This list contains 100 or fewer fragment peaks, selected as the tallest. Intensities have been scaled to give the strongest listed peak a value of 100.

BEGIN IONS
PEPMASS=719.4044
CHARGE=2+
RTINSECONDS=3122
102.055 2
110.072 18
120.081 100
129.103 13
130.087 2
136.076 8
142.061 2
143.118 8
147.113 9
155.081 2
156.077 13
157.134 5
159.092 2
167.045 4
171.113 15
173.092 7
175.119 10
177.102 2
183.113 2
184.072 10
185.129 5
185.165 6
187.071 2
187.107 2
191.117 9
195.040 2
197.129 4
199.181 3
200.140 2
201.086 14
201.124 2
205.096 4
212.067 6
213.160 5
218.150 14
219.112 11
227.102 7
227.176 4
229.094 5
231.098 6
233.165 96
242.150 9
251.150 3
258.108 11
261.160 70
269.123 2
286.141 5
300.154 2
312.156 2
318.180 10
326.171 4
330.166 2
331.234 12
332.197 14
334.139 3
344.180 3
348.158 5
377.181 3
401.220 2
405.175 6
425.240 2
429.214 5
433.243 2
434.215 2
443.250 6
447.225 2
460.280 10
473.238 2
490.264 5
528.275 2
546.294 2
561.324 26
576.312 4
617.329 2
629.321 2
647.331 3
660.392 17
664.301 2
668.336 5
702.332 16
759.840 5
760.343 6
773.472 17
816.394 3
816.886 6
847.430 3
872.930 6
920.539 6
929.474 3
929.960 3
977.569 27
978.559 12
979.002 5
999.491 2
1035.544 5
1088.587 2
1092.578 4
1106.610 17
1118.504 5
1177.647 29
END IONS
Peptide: LFAEGFLVTEIAK
Chance of being right: 99%
PTMs: none | Formula: C69H108N14O19 | Monoisotopic mass: 1436.7915 Da | Intensity explained: 69% | Bond coverage: 11 of 12 | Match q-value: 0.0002
Fragment matches:
imm. E: 102.06
imm. F: 120.08
y1-H2O: 129.10
y1-NH3: 130.09
y1: 147.11
int IA-CO: 157.13
int AE-CO: 173.09
int GF-CO: 177.10
int IA: 185.13
int LV-CO: 185.17
int EG: 187.07
int FA-CO: 191.12
y2-H2O: 200.14
int AE: 201.09
y2-NH3: 201.12
int GF: 205.10
int LV: 213.16
y2: 218.15
int FA: 219.11
int TE: 231.10
a2: 233.17
int AEG: 258.11
b2: 261.16
int VTE-H2O: 312.16
int GFL: 318.18
int TEI-H2O: 326.17
int VTE: 330.17
y3: 331.23
b3: 332.20
int EGF: 334.14
int TEI: 344.18
int FAE: 348.16
int FAEG: 405.18
y4-NH3: 443.25
int EGFL: 447.23
y4: 460.28
y5: 561.32
y6: 660.39
y7: 773.47
y8: 920.54
y9: 977.57
y10: 1106.61
y11: 1177.65

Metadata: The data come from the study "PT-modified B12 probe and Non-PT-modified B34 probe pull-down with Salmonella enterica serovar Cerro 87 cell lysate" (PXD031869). Species sampled: Salmonella enterica subsp. enterica serovar Cerro. Recorded for this sample: strain: Cerro 87; material: cell lysate pull-down; medium: LB; treatment: PT-modified DNA probe B12 pull-down. Proteolysis was carried out with trypsin. Instrument used: Q Exactive.